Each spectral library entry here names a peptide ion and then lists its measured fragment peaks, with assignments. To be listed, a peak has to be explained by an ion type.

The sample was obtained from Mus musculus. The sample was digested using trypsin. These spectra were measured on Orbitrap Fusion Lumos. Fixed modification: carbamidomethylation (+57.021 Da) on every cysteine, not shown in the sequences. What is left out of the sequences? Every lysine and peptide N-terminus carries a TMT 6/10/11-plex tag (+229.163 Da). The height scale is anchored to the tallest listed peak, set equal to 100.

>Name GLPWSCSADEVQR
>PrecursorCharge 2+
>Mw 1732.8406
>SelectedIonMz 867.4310
133.043 = 3 <C(cam) immonium>
158.093 = 6 <y1-NH3>
159.092 = 8 <W immonium>
175.119 = 36 <y1>
228.135 = 4 <int(VQ)>
230.171 = 51 <intact tag>
245.077 = 5 <int(DE)>
248.071 = 6 <int(SC)>
256.145 = 13 <int(PW-CO)>
259.197 = 22 <a1>
284.140 = 15 <int(PW)>
286.152 = 12 <y2-NH3>
287.192 = 100 <b1>
303.178 = 8 <y2>
316.115 = 3 <int(ADE)>
371.172 = 8 <int(PWS)>
372.282 = 85 <a2>
385.220 = 3 <y3-NH3>
400.277 = 60 <b2>
402.247 = 20 <y3>
434.135 = 5 <int(CSAD)>
497.330 = 6 <b3>
513.279 = 5 <y4-H2O>
531.203 = 4 <int(PWSC)>
531.290 = 55 <y4>
629.291 = 3 <y5-NH3>
646.317 = 5 <y5>
655.414 = 10 <a4>
683.409 = 15 <b4>
717.354 = 5 <y6>
742.447 = 3 <a5>
770.441 = 9 <b5>
804.386 = 8 <y7>
930.471 = 4 <b6>
964.416 = 7 <y8>
1051.448 = 20 <y9>
1203.567 = 10 <b9>
1237.528 = 9 <y10>
1316.571 = 3 <y11-H2O>
1317.559 = 4 <y11-NH3>
1332.610 = 6 <b10>
1334.580 = 34 <y11>
Certainty: very strong, 99%

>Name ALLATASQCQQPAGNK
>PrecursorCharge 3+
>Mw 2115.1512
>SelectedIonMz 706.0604
133.043 = 14 <C(cam) immonium>
141.103 = 11 <int(PA-CO)>
169.097 = 4 <int(PA)>
198.088 = 5 <int(SQ-H2O)>
216.098 = 8 <int(SQ)>
226.119 = 3 <int(QP)>
230.171 = 50 <intact tag>
273.213 = 5 <a1>
289.097 = 17 <int(QC)>
301.208 = 16 <b1>
358.219 = 9 <y5++>
376.277 = 19 <y1>
386.297 = 5 <a2>
414.292 = 34 <b2>
417.156 = 4 <int(QCQ)>
490.319 = 10 <y2>
499.381 = 6 <a3>
527.376 = 44 <b3>
547.341 = 38 <y3>
598.413 = 56 <b4>
618.378 = 29 <y4>
671.466 = 5 <a5>
681.451 = 24 <b5-H2O>
698.404 = 5 <y5-NH3>
699.461 = 45 <b5>
715.431 = 100 <y5>
742.505 = 4 <a6>
752.488 = 15 <b6-H2O>
770.498 = 27 <b6>
826.463 = 9 <y6-NH3>
839.520 = 12 <b7-H2O>
857.530 = 20 <b7>
967.578 = 7 <b8-H2O>
985.588 = 9 <b8>
Certainty: very strong, 99%